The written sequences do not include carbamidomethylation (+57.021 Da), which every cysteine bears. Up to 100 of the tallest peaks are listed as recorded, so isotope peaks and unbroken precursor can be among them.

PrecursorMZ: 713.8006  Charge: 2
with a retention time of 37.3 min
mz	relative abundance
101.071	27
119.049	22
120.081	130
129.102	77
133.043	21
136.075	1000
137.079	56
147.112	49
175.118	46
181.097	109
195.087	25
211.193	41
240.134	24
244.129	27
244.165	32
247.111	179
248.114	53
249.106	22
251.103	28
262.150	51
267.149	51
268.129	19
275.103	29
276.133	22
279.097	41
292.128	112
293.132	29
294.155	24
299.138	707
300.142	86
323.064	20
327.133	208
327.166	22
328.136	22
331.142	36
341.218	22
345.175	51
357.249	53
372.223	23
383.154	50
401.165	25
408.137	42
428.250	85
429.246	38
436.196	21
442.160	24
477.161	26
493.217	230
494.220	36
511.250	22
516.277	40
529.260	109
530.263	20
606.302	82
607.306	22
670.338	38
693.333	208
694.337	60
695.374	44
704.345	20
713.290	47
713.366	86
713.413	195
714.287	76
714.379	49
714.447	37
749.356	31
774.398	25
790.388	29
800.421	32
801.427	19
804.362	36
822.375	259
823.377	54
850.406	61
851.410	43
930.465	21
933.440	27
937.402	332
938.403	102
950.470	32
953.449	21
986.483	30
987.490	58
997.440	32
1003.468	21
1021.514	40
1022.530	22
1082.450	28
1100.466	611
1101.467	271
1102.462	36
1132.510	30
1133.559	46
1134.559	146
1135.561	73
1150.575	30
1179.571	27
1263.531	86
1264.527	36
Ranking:
1. YYYDESIGTCR, 99%
Modified residues: only the fixed ones
Calculated monoisotopic mass: 1425.5871 Da
Intensity explained: 59%
Bond coverage: 9 of 10
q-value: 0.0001
Observed mass: 1425.587 Da
Peak labels: 133.043 imm. C(cam), 136.075 imm. Y, 137.079 imm. Y M+1, 175.118 y1+, 251.103 YD-CO internal, 279.097 YD internal, 299.138 a2+, 300.142 a2+ M+1, 327.133 b2+, 328.136 b2+ M+1, 408.137 YDE internal, 436.196 y3+, 442.160 YYD internal, 493.217 y4+, 494.220 y4+ M+1, 606.302 y5+, 607.306 y5+ M+1, 693.333 y6+, 694.337 y6+ M+1, 804.362 y7-H2O+, 822.375 y7+, 823.377 y7+ M+1, 937.402 y8+, 938.403 y8+ M+1, 1082.450 y9-H2O+, 1100.466 y9+, 1101.467 y9+ M+1, 1102.462 y9+ M+2, 1263.531 y10+, 1264.527 y10+ M+1

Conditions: The sample under study is from Actinia fragacea. Conditions of this sample: material: nematocysts; extract: SDT buffer protein extract, trypsin digest. Protease: trypsin. The instrument was Q Exactive HF.